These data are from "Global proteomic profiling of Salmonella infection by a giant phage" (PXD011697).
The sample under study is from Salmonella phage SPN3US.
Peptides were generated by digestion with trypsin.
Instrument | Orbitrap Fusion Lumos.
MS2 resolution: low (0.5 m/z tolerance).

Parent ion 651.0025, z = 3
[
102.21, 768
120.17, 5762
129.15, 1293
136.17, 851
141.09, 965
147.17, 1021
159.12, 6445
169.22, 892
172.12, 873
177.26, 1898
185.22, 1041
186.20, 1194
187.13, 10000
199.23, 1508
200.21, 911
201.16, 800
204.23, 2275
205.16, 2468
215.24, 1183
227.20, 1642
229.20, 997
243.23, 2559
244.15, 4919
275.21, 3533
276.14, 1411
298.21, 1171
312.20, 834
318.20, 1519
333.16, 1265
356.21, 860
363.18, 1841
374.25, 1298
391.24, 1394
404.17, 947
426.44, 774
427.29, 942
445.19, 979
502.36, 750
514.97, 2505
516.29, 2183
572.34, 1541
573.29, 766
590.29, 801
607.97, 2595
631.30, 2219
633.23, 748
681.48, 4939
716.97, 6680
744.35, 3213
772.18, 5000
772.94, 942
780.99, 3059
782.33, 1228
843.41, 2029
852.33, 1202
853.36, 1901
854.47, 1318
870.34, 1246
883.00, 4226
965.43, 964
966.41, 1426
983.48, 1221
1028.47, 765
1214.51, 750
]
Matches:
* DAGFQAFADK[Carbamidomethyl]VLDAAVAGK: 0.90
Mass error: +0.5 ppm; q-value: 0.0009
Annotation: 147.17 (y1), 204.23 (y2), 275.21 (y3), 374.25 (y4), 445.19 (y5), 516.29 (y6), 631.30 (y7), 744.35 (y8), 843.41 (y9), 1028.47 (y10), 514.97 (y10++), 1214.51 (y12), 607.97 (y12++), 681.48 (y13++), 716.97 (y14++), 780.99 (y15++), 883.00 (y17++), 187.13 (b2), 244.15 (b3), 391.24 (b4), 590.29 (b6), 129.15 (y1-H2O), 186.20 (y2-H2O), 356.21 (y4-H2O), 427.29 (y5-H2O), 502.36 (b5-NH3), 159.12 (a2), 363.18 (a4), 572.34 (y11++ or b6-H2O), 120.17 (immonium F)